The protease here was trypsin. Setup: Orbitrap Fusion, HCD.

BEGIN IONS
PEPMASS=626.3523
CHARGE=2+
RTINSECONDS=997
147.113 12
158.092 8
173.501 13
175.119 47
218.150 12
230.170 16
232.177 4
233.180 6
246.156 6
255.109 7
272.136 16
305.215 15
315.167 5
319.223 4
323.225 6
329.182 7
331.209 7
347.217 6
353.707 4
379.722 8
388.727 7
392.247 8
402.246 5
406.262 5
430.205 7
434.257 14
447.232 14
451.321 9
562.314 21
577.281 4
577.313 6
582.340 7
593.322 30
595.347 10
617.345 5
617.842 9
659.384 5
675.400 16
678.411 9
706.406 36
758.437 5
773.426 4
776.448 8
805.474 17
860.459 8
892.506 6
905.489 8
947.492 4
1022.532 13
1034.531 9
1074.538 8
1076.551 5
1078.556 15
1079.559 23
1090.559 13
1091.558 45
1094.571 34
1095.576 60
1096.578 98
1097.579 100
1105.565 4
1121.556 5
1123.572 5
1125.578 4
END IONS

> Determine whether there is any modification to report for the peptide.
Yes. The peptide carries the following: a TMTpro tag on the N-terminus.

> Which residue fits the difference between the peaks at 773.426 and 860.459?
Measured gap 87.033 versus residue mass 87.032: a match to serine (S).

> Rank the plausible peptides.
  (+304.21)-SSNLVSANR, 0.99

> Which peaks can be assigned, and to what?
158.092: y1-NH3; 175.119: y1; 272.136: y2-NH3; 305.215: whole tag; 315.167: int SNL; 392.247: b1; 430.205: y4-NH3; 447.232: y4; 593.322: b3; 617.345: parent-H2O^2; 617.842: parent-NH3^2; 659.384: y6; 678.411: a4; 706.406: b4; 773.426: y7; 805.474: b5; 860.459: y8; 892.506: b6

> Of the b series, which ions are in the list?
b1, b3, b4, b5 and b6.

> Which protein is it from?
Ac2-248 (Serpinc1, Q7TPI9), residues 127 to 135; number of other genes with the same peptide: 1.

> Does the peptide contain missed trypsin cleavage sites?
Missed cleavages: none.

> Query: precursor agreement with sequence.
Calc. m/z 626.3525, error -0.2 ppm.